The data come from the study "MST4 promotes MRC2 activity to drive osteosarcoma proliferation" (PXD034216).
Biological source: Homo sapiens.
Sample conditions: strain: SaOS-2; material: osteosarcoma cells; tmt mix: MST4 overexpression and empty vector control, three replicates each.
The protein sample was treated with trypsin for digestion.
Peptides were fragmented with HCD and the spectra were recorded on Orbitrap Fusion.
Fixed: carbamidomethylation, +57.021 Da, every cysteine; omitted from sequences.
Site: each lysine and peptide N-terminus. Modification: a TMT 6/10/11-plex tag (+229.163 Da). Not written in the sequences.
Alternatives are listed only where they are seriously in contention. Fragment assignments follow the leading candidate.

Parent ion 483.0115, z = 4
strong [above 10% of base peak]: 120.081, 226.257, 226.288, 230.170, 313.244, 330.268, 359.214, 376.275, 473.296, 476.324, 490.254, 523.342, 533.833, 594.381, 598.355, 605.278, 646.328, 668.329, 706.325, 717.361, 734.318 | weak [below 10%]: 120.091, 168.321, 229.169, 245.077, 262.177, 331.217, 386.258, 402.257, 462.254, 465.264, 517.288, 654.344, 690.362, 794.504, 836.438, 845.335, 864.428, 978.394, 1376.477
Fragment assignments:
- 120.081: Imm-F
- 230.170: whole tag
- 245.077: int DE
- 262.177: y2 2+
- 331.217: a1
- 359.214: b1
- 376.275: y1
- 462.254: a2
- 476.324: y4 2+
- 490.254: b2
- 523.342: y2
- 533.833: y5 2+
- 594.381: y3
- 598.355: y6 2+
- 605.278: b3
- 668.329: b7 2+
- 706.325: a4
- 734.318: b4
- 978.394: b6
Best candidate: EMDEEDKAFK - 99%
Modified residues: only the fixed ones; Elemental formula: C76[13C]12H140N15[15N]3O27S; Calculated monoisotopic mass: 1928.0170 Da; Precursor error: -0.0 ppm; Explained intensity: 71%; Cleavages seen: 9 of 9; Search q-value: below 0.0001; Protein: Translation machinery-associated protein 7 (TMA7, Q9Y2S6); Location: 21-30; Observed mass: 1928.017 Da; Order taken from the database: none